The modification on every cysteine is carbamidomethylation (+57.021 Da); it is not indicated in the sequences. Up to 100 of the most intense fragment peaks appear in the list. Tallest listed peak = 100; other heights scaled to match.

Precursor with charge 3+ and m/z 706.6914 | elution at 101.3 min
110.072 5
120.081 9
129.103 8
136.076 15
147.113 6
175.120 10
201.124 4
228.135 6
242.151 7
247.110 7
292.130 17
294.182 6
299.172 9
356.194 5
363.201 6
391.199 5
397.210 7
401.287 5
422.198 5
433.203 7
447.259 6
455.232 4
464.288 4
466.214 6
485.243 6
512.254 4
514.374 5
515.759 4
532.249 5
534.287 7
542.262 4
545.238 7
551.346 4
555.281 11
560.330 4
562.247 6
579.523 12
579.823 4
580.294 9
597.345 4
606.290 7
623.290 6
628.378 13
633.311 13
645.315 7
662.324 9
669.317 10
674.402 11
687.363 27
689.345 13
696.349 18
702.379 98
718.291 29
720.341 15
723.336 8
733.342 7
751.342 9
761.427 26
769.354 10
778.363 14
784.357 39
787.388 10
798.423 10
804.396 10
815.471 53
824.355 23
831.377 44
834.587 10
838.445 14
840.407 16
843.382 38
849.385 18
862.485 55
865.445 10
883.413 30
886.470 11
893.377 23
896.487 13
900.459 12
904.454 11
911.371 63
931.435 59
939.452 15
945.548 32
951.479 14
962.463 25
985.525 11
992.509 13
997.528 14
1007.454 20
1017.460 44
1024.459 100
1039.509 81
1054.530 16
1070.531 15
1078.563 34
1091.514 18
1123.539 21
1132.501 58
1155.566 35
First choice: LQTDHSSIGTSETSCLLLR, probability 90%
PTMs: only the fixed ones
Molecular formula: C87H148N26O33S
Calculated mass: 2117.0423 Da
Mass error: +4.8 ppm
Matched intensity: 11%
Backbone bonds with an ion: 10 of 18
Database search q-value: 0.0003
Identified fragments: 110.072 imm H; 175.120 y1; 242.151 b2; 401.287 y3; 433.203 b8-NH3²⁺; 514.374 y4; 674.402 y5; 751.342 b7-H2O; 761.427 y6; 769.354 b7; 862.485 y7; 939.452 b9; 1078.563 y9

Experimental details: The study covers Homo sapiens and Toxoplasma gondii RH. For digestion, trypsin was used. Measured on Q Exactive HF.